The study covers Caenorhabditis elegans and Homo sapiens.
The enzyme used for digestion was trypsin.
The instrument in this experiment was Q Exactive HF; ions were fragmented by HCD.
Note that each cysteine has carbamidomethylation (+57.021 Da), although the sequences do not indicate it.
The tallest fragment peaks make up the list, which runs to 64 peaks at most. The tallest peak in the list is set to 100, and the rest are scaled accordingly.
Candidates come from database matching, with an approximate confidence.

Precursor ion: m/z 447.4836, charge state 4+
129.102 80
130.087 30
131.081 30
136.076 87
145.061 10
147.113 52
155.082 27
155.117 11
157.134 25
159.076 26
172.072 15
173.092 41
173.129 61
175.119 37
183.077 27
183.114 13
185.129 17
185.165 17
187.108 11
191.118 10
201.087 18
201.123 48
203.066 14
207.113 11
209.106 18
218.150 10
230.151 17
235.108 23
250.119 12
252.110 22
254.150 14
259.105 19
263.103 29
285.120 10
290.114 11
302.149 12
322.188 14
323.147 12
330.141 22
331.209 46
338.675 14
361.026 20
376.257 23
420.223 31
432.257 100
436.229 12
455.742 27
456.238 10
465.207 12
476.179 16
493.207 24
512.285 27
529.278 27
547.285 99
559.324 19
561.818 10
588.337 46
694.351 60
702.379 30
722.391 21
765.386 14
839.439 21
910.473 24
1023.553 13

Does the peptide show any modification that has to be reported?
Negative.

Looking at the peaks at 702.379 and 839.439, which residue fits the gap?
That is a gap of 137.060, so it matches histidine (H) (residue mass 137.059).

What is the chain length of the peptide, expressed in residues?
Peptide length = 17 residues.

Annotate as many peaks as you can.
- 147.113: y1
- 376.257: y3
- 588.337: y5
- 702.379: y6
- 839.439: y7
- 420.223: y7²⁺
- 910.473: y8
- 455.742: y8²⁺
- 1023.553: y9
- 512.285: y9²⁺
- 561.818: y10²⁺
- 159.076: b2
- 330.141: b4
- 493.207: b5
- 129.102: y1-H2O
- 130.087: y1-NH3
- 476.179: b5-NH3
- 131.081: a2
- 302.149: a4
- 465.207: a5
- 259.105: int SGN
- 322.188: int IAH
- 323.147: int AHN
- 436.229: int IAHN
- 136.076: immonium Y

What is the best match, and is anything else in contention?
ASGNYATVIAHNPDTKK
Match confidence: 0.99

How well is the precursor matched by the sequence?
m/z calculated: 447.4825. Resulting error: +2.4 ppm.

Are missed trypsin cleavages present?
1; cleavage was missed after K16.

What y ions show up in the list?
y1, y3, y5, y6, y7, y8, y9 and y10.

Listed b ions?
b2, b4 and b5.